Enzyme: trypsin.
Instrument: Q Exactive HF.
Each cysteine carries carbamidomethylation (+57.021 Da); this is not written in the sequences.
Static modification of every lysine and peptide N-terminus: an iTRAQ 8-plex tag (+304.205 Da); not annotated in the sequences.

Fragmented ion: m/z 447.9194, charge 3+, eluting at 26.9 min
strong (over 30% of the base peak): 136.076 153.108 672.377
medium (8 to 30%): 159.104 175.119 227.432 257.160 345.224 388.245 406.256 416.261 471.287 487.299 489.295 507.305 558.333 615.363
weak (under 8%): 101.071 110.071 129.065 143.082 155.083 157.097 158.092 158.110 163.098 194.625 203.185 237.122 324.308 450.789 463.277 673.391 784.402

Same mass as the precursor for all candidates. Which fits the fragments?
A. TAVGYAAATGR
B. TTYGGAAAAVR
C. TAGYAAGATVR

B, sequence TTYGGAAAAVR. Matched fragment ions of the b and y series: 2 for A, 10 for B and 2 for C.

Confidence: 99%
Assigned peaks: 101.071 internal GA-CO, 129.065 internal GA, 136.076 imm(Y), 143.082 internal AA, 158.092 y1-NH3, 175.119 y1, 257.160 y2-NH3, 345.224 y3, 406.256 b1, 416.261 y4, 487.299 y5, 489.295 b2-H2O, 507.305 b2, 558.333 y6, 615.363 y7, 672.377 y8, 784.402 b5